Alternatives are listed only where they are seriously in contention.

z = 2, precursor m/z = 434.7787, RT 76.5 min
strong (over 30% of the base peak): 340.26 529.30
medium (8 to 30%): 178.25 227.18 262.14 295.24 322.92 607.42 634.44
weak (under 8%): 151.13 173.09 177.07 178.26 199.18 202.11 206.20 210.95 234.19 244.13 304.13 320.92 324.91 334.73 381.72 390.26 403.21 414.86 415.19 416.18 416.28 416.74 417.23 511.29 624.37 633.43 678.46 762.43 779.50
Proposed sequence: LLIPGLATA
Assignment confidence: 99%
Also possible: n/a
Modified residues: none
Monoisotopic mass: 867.5430 Da
Bonds covered: 5 of 8
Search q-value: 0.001
From protein: NADH dehydrogenase [ubiquinone] 1 alpha subcomplex subunit 1 (NDUFA1, O15239)
Position in protein: 16-24
Protein's organism: Homo sapiens
Measured neutral mass: 867.543 Da
Order not fixed by the main ion series: P4-L6
Interpreted peaks: y2-H2O = 173.09; a2 = 199.18; b2 = 227.18; y3-H2O = 244.13; y3 = 262.14; b3 = 340.26; y6-H2O = 511.29; y6 = 529.30; b6 = 607.42; y7-H2O = 624.37; b7 = 678.46; b8 = 779.50

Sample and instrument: The sample comes from Homo sapiens. Recorded for this sample: strain: JY cell line. Enzyme: none (no digestion step). Note that fragmentation was by CID.